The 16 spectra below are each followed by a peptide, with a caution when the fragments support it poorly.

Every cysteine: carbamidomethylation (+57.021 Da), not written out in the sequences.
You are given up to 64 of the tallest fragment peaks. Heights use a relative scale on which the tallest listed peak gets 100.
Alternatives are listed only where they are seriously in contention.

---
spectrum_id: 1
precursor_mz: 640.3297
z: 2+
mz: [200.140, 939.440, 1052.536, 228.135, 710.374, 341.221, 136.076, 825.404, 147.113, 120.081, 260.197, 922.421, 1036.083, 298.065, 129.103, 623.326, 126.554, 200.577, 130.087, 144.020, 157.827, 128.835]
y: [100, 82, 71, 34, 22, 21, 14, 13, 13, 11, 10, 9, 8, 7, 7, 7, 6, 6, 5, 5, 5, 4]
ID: NLLNN(+0.98)SSEFLK
Match confidence: 98%
Bonds covered: 6 of 10; Precursor neutral mass: 1278.645 Da
Fragment assignments:
* 120.081 = immonium F
* 129.103 = y1-H2O+
* 130.087 = y1-NH3+
* 147.113 = y1+
* 200.140 = a2+
* 228.135 = b2+
* 260.197 = y2+
* 341.221 = b3+
* 710.374 = y6+
* 825.404 = y7+
* 922.421 = y8-NH3+
* 939.440 = y8+
* 1052.536 = y9+

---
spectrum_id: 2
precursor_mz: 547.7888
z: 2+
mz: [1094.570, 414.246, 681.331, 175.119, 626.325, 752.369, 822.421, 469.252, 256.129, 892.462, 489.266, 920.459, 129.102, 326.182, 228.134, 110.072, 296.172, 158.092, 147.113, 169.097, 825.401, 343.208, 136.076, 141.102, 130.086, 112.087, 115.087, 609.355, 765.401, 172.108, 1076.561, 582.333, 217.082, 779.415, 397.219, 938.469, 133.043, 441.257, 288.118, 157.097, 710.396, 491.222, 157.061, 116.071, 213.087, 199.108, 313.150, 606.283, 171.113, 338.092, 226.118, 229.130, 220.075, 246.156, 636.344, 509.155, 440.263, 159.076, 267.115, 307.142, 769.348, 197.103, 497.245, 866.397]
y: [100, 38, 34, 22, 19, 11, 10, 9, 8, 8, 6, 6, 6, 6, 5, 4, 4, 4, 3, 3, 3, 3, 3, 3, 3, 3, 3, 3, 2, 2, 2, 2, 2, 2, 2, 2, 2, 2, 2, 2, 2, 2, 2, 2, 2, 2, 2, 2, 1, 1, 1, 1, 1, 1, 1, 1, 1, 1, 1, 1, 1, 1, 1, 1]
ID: (+27.99)-GAVGRPDAPAR
Match confidence: 85%
Other contenders: none of these - 15%
Bonds covered: 8 of 10; Precursor neutral mass: 1093.563 Da
Fragment assignments:
* 112.087 = immonium R-NH3
* 129.102 = int. VG-CO
* 141.102 = int. AP-CO
* 157.061 = b2+
* 157.097 = int. VG
* 158.092 = y1-NH3+
* 169.097 = int. AP
* 171.113 = int. AV
* 175.119 = y1+
* 213.087 = int. PD
* 228.134 = a3+
* 229.130 = y2-NH3+
* 246.156 = y2+
* 256.129 = b3+
* 313.150 = b4+
* 326.182 = y3-NH3+
* 343.208 = y3+
* 397.219 = y4-NH3+
* 414.246 = y4+
* 441.257 = a5+
* 469.252 = b5+
* 626.325 = y6+
* 681.331 = b7+
* 752.369 = b8+
* 765.401 = y7-NH3+
* 822.421 = y8-NH3+
* 892.462 = a10+
* 920.459 = b10+
* 1094.570 = precursor+

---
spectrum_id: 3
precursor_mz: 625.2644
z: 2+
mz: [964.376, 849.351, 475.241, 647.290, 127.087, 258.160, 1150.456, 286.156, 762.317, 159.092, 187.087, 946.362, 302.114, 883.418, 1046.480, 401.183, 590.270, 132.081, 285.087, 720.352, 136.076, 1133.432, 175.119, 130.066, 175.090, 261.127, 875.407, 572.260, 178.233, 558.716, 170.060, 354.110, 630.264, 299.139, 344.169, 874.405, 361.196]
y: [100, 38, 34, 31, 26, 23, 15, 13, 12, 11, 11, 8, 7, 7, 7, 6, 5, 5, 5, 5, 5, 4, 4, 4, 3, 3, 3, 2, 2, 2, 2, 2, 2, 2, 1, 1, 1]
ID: VWDSDGN(+0.98)GGWR
Match confidence: 99%
Bonds covered: 9 of 10; Precursor neutral mass: 1248.514 Da
Fragment assignments:
* 159.092 = immonium W
* 175.119 = y1+
* 258.160 = a2+
* 286.156 = b2+
* 302.114 = int. WD
* 344.169 = y2-NH3+
* 361.196 = y2+
* 401.183 = b3+
* 475.241 = y4+
* 590.270 = y5+
* 630.264 = y6-NH3+
* 647.290 = y6+
* 762.317 = y7+
* 849.351 = y8+
* 946.362 = y9-H2O+
* 964.376 = y9+
* 1133.432 = y10-NH3+
* 1150.456 = y10+

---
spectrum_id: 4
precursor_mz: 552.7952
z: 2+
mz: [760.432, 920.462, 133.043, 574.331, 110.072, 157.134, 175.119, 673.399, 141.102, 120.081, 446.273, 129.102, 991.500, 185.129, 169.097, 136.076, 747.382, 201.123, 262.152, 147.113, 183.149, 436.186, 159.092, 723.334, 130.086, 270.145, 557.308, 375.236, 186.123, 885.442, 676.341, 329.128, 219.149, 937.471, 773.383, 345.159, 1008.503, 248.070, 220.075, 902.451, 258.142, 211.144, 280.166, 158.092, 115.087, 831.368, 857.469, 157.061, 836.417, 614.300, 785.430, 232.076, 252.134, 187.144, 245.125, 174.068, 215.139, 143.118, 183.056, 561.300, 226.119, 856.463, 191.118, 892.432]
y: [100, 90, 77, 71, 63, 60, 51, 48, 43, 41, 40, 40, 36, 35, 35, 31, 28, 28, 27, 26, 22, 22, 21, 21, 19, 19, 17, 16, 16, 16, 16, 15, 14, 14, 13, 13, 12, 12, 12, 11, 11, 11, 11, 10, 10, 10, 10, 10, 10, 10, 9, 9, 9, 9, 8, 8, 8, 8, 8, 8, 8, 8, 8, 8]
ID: LACSVQAISR
Match confidence: 99%
Bonds covered: 9 of 9; Precursor neutral mass: 1103.576 Da
Fragment assignments:
* 133.043 = immonium C(cam)
* 157.134 = a2+
* 158.092 = y1-NH3+
* 175.119 = y1+
* 185.129 = b2+
* 201.123 = int. IS
* 220.075 = int. CS-CO
* 232.076 = int. AC
* 245.125 = y2-NH3+
* 248.070 = int. CS
* 262.152 = y2+
* 345.159 = b3+
* 375.236 = y3+
* 446.273 = y4+
* 557.308 = y5-NH3+
* 574.331 = y5+
* 673.399 = y6+
* 760.432 = y7+
* 902.451 = y8-H2O+
* 920.462 = y8+
* 991.500 = y9+

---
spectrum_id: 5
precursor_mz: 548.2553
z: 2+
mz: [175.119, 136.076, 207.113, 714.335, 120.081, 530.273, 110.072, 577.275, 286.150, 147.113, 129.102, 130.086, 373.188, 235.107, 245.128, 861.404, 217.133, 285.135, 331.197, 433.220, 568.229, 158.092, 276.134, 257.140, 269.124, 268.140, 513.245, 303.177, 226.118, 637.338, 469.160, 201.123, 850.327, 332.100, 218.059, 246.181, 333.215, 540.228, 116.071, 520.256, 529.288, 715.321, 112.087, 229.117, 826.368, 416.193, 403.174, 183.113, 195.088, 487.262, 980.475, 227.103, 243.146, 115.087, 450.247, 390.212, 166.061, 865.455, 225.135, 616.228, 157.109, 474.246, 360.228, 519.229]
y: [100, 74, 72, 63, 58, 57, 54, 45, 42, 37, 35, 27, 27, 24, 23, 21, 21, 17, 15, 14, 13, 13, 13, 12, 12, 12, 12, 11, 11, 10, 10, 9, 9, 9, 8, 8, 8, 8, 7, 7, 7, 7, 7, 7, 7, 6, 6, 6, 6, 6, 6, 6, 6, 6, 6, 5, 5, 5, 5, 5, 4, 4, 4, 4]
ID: AYFHGCNVK
Match confidence: 99%
Bonds covered: 6 of 8; Precursor neutral mass: 1094.496 Da
Fragment assignments:
* 110.072 = immonium H
* 120.081 = immonium F
* 129.102 = y1-H2O+
* 130.086 = y1-NH3+
* 136.076 = immonium Y
* 147.113 = y1+
* 195.088 = int. HG
* 207.113 = a2+
* 218.059 = int. GC
* 235.107 = b2+
* 246.181 = y2+
* 257.140 = int. FH-CO
* 285.135 = int. FH
* 332.100 = int. GCN
* 469.160 = int. HGCN
* 519.229 = b4+
* 520.256 = y4+
* 577.275 = y5+
* 714.335 = y6+
* 850.327 = b7+
* 861.404 = y7+

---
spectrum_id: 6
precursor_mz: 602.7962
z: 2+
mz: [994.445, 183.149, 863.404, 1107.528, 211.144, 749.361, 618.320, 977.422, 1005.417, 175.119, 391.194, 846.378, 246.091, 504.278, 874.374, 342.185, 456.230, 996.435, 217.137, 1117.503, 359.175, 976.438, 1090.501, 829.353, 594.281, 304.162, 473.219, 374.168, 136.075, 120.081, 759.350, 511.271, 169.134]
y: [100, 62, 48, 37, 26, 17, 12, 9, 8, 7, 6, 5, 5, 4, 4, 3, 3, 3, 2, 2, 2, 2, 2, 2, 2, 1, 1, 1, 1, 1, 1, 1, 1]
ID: PIMNMNLSER
Match confidence: 99%
Bonds covered: 9 of 9; Precursor neutral mass: 1203.578 Da
Fragment assignments:
* 175.119 = y1+
* 183.149 = a2+
* 211.144 = b2+
* 246.091 = int. MN
* 304.162 = y2+
* 342.185 = b3+
* 359.175 = int. IMN
* 374.168 = y3-NH3+
* 391.194 = y3+
* 456.230 = b4+
* 473.219 = int. NMNL
* 504.278 = y4+
* 594.281 = precursor-NH3++
* 618.320 = y5+
* 749.361 = y6+
* 846.378 = y7-NH3+
* 863.404 = y7+
* 976.438 = y8-H2O+
* 977.422 = y8-NH3+
* 994.445 = y8+
* 1090.501 = y9-NH3+
* 1107.528 = y9+

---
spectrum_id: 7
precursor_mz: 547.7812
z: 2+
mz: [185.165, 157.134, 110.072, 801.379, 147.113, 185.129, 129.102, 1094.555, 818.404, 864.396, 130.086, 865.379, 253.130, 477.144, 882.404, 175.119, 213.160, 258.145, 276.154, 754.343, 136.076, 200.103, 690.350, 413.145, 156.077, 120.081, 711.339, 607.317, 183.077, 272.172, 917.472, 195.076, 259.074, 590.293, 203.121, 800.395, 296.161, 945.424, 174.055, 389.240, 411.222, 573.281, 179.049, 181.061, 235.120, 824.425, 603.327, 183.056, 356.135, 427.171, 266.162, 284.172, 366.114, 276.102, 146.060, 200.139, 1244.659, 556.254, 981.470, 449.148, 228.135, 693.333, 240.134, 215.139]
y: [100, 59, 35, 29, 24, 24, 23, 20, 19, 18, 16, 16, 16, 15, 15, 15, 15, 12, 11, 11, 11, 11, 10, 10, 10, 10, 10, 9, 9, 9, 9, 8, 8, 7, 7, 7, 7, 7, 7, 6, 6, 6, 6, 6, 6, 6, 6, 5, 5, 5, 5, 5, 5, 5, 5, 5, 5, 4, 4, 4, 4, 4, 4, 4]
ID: LVQM(+15.99)W(+31.99)LEK
Match confidence: 90%
Bonds covered: 6 of 7; Precursor neutral mass: 1093.548 Da
Fragment assignments:
* 129.102 = y1-H2O+
* 130.086 = y1-NH3+
* 147.113 = y1+
* 185.165 = a2+
* 213.160 = b2+
* 258.145 = y2-H2O+
* 276.154 = y2+
* 389.240 = y3+
* 690.350 = y5-CH4SO+
* 754.343 = y5+
* 818.404 = y6-CH4SO+
* 864.396 = y6-H2O+
* 865.379 = y6-NH3+
* 882.404 = y6+
* 917.472 = y7-CH4SO+
* 981.470 = y7+
* 1094.555 = precursor+

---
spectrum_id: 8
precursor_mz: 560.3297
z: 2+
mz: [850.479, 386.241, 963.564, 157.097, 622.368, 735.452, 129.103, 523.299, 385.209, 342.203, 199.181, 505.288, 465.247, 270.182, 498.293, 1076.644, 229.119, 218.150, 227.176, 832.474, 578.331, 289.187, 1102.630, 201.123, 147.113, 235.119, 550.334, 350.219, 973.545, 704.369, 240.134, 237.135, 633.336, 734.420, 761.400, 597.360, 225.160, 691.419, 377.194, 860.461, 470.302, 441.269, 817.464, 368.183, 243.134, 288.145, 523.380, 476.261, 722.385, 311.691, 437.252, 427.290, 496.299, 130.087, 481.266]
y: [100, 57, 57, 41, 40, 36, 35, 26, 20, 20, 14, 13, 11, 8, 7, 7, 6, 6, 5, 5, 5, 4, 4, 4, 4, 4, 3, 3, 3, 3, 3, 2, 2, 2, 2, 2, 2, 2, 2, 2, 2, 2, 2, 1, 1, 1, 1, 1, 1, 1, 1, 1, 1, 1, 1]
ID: (+43.01)-LLDIVHPAAK
Match confidence: 85%
Other contenders: none of these - 15%
Bonds covered: 9 of 9; Precursor neutral mass: 1118.645 Da
Fragment assignments:
* 129.103 = a1+
* 130.087 = y1-NH3+
* 147.113 = y1+
* 157.097 = b1+
* 201.123 = y2-NH3+
* 218.150 = y2+
* 229.119 = int. LD
* 235.119 = int. HP
* 237.135 = int. VH
* 240.134 = int. PAA
* 270.182 = b2+
* 289.187 = y3+
* 311.691 = y6++
* 342.203 = int. LDI
* 350.219 = int. IVH
* 377.194 = int. HPAA
* 385.209 = b3+
* 386.241 = y4+
* 441.269 = int. LDIV
* 465.247 = int. DIVH
* 498.293 = b4+
* 523.299 = y5+
* 597.360 = b5+
* 622.368 = y6+
* 734.420 = b6+
* 735.452 = y7+
* 832.474 = y8-H2O+
* 850.479 = y8+
* 963.564 = y9+
* 973.545 = b9+

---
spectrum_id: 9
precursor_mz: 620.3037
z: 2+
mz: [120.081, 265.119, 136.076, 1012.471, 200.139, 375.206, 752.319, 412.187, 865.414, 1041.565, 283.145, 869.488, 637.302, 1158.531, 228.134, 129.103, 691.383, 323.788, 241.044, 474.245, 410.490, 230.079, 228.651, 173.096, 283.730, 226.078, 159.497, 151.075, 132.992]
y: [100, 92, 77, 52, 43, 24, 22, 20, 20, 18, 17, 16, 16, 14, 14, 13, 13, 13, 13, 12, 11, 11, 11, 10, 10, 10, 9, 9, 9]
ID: NLFLDGGN(+0.98)NFK
Match confidence: 55%
Other contenders: NLFLDGGNN(+0.98)FK - 25%; none of these - 20%
Same sequence; the site is what is uncertain.
Precursor neutral mass: 1238.593 Da
Fragment assignments under the best match:
* 120.081 = immonium F
* 129.103 = y1-H2O+
* 200.139 = a2+
* 228.134 = b2+
* 230.079 = int. N(+0.98)N
* 375.206 = b3+
* 637.302 = y6+
* 752.319 = y7+
* 865.414 = y8+
* 1012.471 = y9+

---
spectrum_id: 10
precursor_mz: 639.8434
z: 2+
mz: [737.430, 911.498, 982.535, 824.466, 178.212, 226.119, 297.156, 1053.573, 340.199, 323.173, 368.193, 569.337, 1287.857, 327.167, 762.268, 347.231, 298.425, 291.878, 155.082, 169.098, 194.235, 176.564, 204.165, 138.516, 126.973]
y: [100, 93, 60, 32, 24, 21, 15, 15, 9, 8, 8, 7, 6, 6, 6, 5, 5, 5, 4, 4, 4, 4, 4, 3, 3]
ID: AGPAASSPAPRPLS
Match confidence: 90%
Bonds covered: 6 of 13; Precursor neutral mass: 1277.672 Da
Fragment assignments:
* 155.082 = int. GP
* 169.098 = int. PA
* 226.119 = b3+
* 297.156 = b4+
* 327.167 = int. PAAS
* 340.199 = a5+
* 368.193 = b5+
* 569.337 = y5+
* 737.430 = y7+
* 824.466 = y8+
* 911.498 = y9+
* 982.535 = y10+
* 1053.573 = y11+

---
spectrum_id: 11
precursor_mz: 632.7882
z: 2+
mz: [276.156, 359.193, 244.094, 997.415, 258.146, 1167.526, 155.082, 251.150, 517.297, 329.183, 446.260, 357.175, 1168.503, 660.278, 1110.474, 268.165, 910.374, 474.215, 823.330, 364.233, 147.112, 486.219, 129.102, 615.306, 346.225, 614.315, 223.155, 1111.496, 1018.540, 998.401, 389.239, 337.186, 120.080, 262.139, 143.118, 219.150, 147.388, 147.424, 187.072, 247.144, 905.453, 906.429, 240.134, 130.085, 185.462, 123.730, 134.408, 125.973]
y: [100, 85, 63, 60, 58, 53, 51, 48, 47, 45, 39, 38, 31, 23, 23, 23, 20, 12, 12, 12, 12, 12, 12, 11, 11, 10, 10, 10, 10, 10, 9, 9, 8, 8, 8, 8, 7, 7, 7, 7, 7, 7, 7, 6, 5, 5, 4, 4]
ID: PGLSSYADDPDK
Match confidence: 99%
Bonds covered: 9 of 11; Precursor neutral mass: 1263.562 Da
Fragment assignments:
* 129.102 = y1-H2O+
* 130.085 = y1-NH3+
* 147.112 = y1+
* 155.082 = b2+
* 240.134 = int. GLS-H2O
* 258.146 = int. GLS
* 262.139 = y2+
* 268.165 = b3+
* 337.186 = b4-H2O+
* 359.193 = y3+
* 474.215 = y4+
* 660.278 = y6+
* 910.374 = y8+
* 997.415 = y9+
* 1110.474 = y10+
* 1167.526 = y11+

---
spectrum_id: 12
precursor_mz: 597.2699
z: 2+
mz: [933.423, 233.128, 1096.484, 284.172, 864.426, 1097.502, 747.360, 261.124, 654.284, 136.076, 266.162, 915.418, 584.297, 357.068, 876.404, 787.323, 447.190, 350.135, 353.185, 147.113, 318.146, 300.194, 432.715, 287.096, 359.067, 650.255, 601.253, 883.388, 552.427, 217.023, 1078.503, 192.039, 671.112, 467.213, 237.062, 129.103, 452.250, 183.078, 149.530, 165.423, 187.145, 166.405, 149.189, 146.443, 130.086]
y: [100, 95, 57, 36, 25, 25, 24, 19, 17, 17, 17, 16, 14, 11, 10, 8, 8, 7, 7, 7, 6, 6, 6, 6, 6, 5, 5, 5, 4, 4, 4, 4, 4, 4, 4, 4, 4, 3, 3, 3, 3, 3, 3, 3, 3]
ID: PYGEYGGWHK
Match confidence: 99%
Bonds covered: 7 of 9; Precursor neutral mass: 1192.525 Da
Fragment assignments:
* 129.103 = y1-H2O+
* 130.086 = y1-NH3+
* 136.076 = immonium Y
* 147.113 = y1+
* 233.128 = a2+
* 261.124 = b2+
* 266.162 = y2-H2O+
* 284.172 = y2+
* 318.146 = b3+
* 350.135 = int. YGE
* 447.190 = b4+
* 467.213 = y8++
* 584.297 = y5+
* 747.360 = y6+
* 876.404 = y7+
* 915.418 = y8-H2O+
* 933.423 = y8+
* 1096.484 = y9+

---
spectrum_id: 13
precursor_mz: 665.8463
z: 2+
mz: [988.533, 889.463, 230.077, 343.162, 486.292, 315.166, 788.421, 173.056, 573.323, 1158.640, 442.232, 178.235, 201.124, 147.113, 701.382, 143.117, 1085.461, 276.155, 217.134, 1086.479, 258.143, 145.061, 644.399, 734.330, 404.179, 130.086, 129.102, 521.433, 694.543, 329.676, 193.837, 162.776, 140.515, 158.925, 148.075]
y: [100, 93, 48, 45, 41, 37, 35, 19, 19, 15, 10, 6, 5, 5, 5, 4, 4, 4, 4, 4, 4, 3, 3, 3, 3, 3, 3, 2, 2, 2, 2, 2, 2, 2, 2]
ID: (+43.01)-EGIVTSQSPIEK
Match confidence: 90%
Bonds covered: 10 of 11; Precursor neutral mass: 1329.678 Da
Fragment assignments:
* 129.102 = y1-H2O+
* 130.086 = y1-NH3+
* 145.061 = a1+
* 147.113 = y1+
* 173.056 = b1+
* 201.124 = int. VT
* 230.077 = b2+
* 258.143 = y2-H2O+
* 276.155 = y2+
* 315.166 = a3+
* 343.162 = b3+
* 404.179 = int. TSQS
* 442.232 = b4+
* 486.292 = y4+
* 573.323 = y5+
* 701.382 = y6+
* 788.421 = y7+
* 889.463 = y8+
* 988.533 = y9+
* 1158.640 = y11+

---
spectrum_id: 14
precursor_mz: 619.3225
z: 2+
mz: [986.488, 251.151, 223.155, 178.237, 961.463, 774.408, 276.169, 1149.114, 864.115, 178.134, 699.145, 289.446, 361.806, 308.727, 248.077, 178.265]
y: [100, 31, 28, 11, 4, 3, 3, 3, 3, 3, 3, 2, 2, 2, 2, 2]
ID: HLPDQQLETR selected as M+1
Match confidence: 60%
Other contenders: none of these - 40%
Precursor neutral mass: 1236.630 Da (M+1 peak)
Fragment assignments:
* 223.155 = a2+
* 251.151 = b2+
* 276.169 = y2+
* 774.408 = y6+
* 961.463 = b8+
* 986.488 = y8+

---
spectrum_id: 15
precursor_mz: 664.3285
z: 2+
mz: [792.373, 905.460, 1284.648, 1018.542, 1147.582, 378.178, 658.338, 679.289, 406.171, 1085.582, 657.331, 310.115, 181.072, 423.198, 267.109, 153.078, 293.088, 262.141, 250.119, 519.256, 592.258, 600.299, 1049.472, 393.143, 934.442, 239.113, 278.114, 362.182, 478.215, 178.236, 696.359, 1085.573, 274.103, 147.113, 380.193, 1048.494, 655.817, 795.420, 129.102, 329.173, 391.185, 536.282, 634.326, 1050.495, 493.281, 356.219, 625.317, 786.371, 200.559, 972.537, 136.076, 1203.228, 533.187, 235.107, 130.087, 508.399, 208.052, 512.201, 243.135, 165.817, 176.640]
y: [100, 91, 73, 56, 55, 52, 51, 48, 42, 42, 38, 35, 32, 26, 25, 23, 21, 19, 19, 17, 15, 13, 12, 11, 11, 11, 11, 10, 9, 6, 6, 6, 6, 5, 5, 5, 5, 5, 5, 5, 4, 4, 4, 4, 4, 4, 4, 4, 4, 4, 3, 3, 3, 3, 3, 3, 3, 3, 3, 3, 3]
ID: (+43.01)-HELILSNSEDK
Match confidence: 85%
Other contenders: none of these - 15%
Bonds covered: 10 of 10; Precursor neutral mass: 1326.642 Da
Fragment assignments:
* 129.102 = y1-H2O+
* 130.087 = y1-NH3+
* 147.113 = y1+
* 153.078 = a1+
* 181.072 = b1+
* 243.135 = int. EL
* 262.141 = y2+
* 310.115 = b2+
* 356.219 = int. ELI
* 391.185 = y3+
* 423.198 = b3+
* 478.215 = y4+
* 536.282 = b4+
* 592.258 = y5+
* 655.817 = precursor-NH3++
* 679.289 = y6+
* 792.373 = y7+
* 905.460 = y8+
* 1018.542 = y9+
* 1147.582 = y10+

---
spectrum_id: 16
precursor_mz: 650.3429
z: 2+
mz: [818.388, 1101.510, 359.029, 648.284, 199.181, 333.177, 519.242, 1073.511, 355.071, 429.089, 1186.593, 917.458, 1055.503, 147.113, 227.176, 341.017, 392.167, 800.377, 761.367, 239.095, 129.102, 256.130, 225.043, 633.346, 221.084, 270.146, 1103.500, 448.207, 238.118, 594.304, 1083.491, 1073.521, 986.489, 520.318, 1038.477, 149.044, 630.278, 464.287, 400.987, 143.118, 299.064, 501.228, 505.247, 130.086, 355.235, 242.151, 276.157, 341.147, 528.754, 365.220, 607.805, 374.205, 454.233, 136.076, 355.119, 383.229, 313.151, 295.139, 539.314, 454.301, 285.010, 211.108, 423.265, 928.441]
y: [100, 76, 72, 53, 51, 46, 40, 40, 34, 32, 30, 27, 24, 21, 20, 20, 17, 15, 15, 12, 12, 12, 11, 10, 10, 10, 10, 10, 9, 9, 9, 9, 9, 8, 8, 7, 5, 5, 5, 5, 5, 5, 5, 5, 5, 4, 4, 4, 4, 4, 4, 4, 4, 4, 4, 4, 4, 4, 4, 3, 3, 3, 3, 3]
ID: ILSS(-18.01)VGIEADGEK
Match confidence: 75%
Other contenders: ILS(-18.01)SVGIEADGEK - 15%
Same sequence; the site is what is uncertain.
Precursor neutral mass: 1298.671 Da
Fragment assignments under the best match:
* 129.102 = y1-H2O+
* 130.086 = y1-NH3+
* 147.113 = y1+
* 199.181 = a2+
* 227.176 = b2+
* 238.118 = int. SS(-18.01)V-H2O
* 256.130 = int. SS(-18.01)V
* 270.146 = int. LSS(-18.01)
* 276.157 = y2+
* 313.151 = int. SS(-18.01)VG
* 333.177 = y3+
* 355.235 = a4+
* 365.220 = b4-H2O+
* 383.229 = b4+
* 448.207 = y4+
* 464.287 = b5-H2O+
* 501.228 = y5-H2O+
* 519.242 = y5+
* 539.314 = b6+
* 630.278 = y6-H2O+
* 648.284 = y6+
* 761.367 = y7+
* 800.377 = y8-H2O+
* 818.388 = y8+
* 917.458 = y9+
* 986.489 = y10+
* 1055.503 = y11-H2O+
* 1073.511 = y11+
* 1186.593 = y12+

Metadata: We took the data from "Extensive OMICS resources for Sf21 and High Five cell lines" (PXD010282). Organisms in this study: Spodoptera frugiperda and Trichoplusia ni. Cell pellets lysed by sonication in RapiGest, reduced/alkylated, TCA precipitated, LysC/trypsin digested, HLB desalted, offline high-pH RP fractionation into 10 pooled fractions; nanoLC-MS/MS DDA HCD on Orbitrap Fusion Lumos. Proteins were proteolysed with trypsin. The software merged each recognised isotope cluster into one peak at charge 1.